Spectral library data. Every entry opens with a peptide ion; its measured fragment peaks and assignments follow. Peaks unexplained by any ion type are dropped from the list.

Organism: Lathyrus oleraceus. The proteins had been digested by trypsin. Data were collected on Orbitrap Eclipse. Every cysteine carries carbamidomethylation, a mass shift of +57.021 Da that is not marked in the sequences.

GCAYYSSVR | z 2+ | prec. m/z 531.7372
• 136.075  12 = immonium Y
• 175.119  14 = y1
• 190.064  9 = a2
• 218.059  28 = b2
• 257.160  3 = y2-NH3
• 289.096  22 = b3
• 361.220  5 = y3
• 431.225  3 = y4-NH3
• 448.251  26 = y4
• 611.314  69 = y5
• 774.376  73 = y6
• 827.398  3 = y7-H2O
• 845.413  100 = y7
Match confidence: 99%

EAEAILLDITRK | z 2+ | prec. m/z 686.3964
• 102.055  4 = a1
• 129.102  4 = y1-H2O
• 147.113  4 = y1
• 173.092  12 = a2
• 183.076  11 = b2-H2O
• 201.087  23 = b2
• 272.124  3 = int(AEA)
• 303.213  3 = y2
• 312.120  18 = b3-H2O
• 314.172  5 = int(EAI)
• 330.130  16 = b3
• 373.174  2 = a4
• 383.157  28 = b4-H2O
• 385.209  4 = int(AEAI)
• 401.168  28 = b4
• 404.262  5 = y3
• 429.775  3 = y7++
• 486.258  7 = a5
• 486.319  3 = y8++
• 496.242  10 = b5-H2O
• 514.251  17 = b5
• 517.347  19 = y4
• 521.835  7 = y9++
• 577.353  3 = y10-H2O++
• 586.359  9 = y10++
• 599.346  4 = a6
• 609.325  3 = b6-H2O
• 621.878  3 = y11++
• 627.339  8 = b6
• 632.374  34 = y5
• 677.391  21 = precursor-H2O++
• 745.458  59 = y6
• 840.532  3 = y7-H2O
• 841.516  3 = y7-NH3
• 858.542  100 = y7
• 971.626  38 = y8
• 1042.665  24 = y9
• 1171.704  8 = y10
Match confidence: 99%

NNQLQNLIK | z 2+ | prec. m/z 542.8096
• 84.044  22 = immonium Q-NH3
• 84.081  22 = immonium K-NH3
• 86.096  74 = immonium L/I
• 87.055  22 = a1
• 101.071  19 = immonium Q
• 129.102  29 = y1-H2O
• 130.086  37 = y1-NH3
• 147.113  66 = y1
• 212.067  39 = b2-NH3
• 229.094  30 = b2
• 260.197  31 = y2
• 340.126  31 = b3-NH3
• 356.193  29 = int(NQL)
• 357.152  31 = b3
• 373.281  13 = y3
• 469.278  20 = int(LQNL)
• 487.325  45 = y4
• 598.356  28 = y5-NH3
• 615.383  73 = y5
• 728.467  100 = y6
• 839.498  28 = y7-NH3
• 856.524  42 = y7
Match confidence: 99%

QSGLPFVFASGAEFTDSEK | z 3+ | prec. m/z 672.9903
• 120.080  100 = immonium F
• 147.112  6 = y1
• 191.117  6 = int(FA-CO)
• 198.087  6 = b2-H2O
• 216.097  9 = b2
• 217.081  5 = int(TD)
• 219.112  6 = int(FA)
• 245.128  13 = a3
• 273.120  6 = b3
• 344.196  10 = int(PFV)
• 358.208  5 = a4
• 363.187  15 = y3
• 368.192  10 = b4-H2O
• 386.204  15 = b4
• 478.214  13 = y4
• 579.262  22 = y5
• 602.331  5 = a6
• 612.313  12 = b6-H2O
• 630.325  31 = b6
• 701.397  12 = a7
• 711.383  19 = b7-H2O
• 726.331  36 = y6
• 729.393  57 = b7
• 837.359  8 = y7-H2O
• 855.374  25 = y7
• 876.461  10 = b8
• 926.411  19 = y8
• 983.432  38 = y9
• 1052.453  7 = y10-H2O
• 1070.464  55 = y10
• 1123.490  6 = y11-H2O
• 1141.501  24 = y11
• 1288.572  12 = y12
Match confidence: 99%

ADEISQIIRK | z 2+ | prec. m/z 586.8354
• 84.044  2 = immonium E-H2O
• 86.096  3 = immonium L/I
• 102.055  4 = immonium E
• 129.102  1 = y1-H2O
• 147.113  2 = y1
• 159.076  9 = a2
• 187.071  25 = b2
• 215.139  7 = int(EI-CO)
• 216.098  2 = int(SQ)
• 243.134  3 = int(EI)
• 245.077  7 = int(DE)
• 288.119  3 = a3
• 298.104  2 = b3-H2O
• 303.214  10 = y2
• 316.114  45 = b3
• 329.182  2 = int(ISQ)
• 358.162  2 = int(DEI)
• 372.741  7 = y6++
• 399.272  1 = y3-NH3
• 401.204  4 = a4
• 416.299  12 = y3
• 429.199  5 = b4
• 429.283  10 = y7++
• 484.799  11 = y8-H2O++
• 493.804  15 = y8++
• 516.232  2 = b5
• 529.382  14 = y4
• 551.318  12 = y9++
• 577.831  4 = precursor-H2O++
• 578.325  1 = precursor-NH3++
• 626.277  1 = b6-H2O
• 640.415  2 = y5-NH3
• 644.290  2 = b6
• 657.442  20 = y5
• 726.462  3 = y6-H2O
• 727.447  8 = y6-NH3
• 744.473  100 = y6
• 757.374  2 = b7
• 857.557  26 = y7
• 968.588  2 = y8-H2O
• 986.599  11 = y8
• 1026.559  2 = b9
• 1101.628  2 = y9
Match confidence: 99%

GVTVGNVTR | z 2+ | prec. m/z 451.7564
• 87.055  2 = immonium N
• 129.102  59 = a2
• 157.097  9 = b2
• 158.092  2 = y1-NH3
• 172.072  2 = int(GN)
• 173.128  39 = int(VT-CO)
• 175.119  10 = y1
• 183.113  2 = int(VT-H2O)
• 201.123  8 = int(VT)
• 240.134  17 = b3-H2O
• 258.145  13 = b3
• 259.141  3 = y2-NH3
• 271.141  2 = int(VGN)
• 276.166  4 = y2
• 323.187  2 = y6++
• 339.203  3 = b4-H2O
• 372.188  2 = int(TVGN)
• 375.234  3 = y3
• 442.747  3 = precursor-H2O++
• 472.251  2 = y4-NH3
• 489.278  7 = y4
• 529.273  3 = y5-NH3
• 546.300  100 = y5
• 645.367  31 = y6
• 729.387  2 = y7-NH3
• 746.415  43 = y7
Match confidence: 99%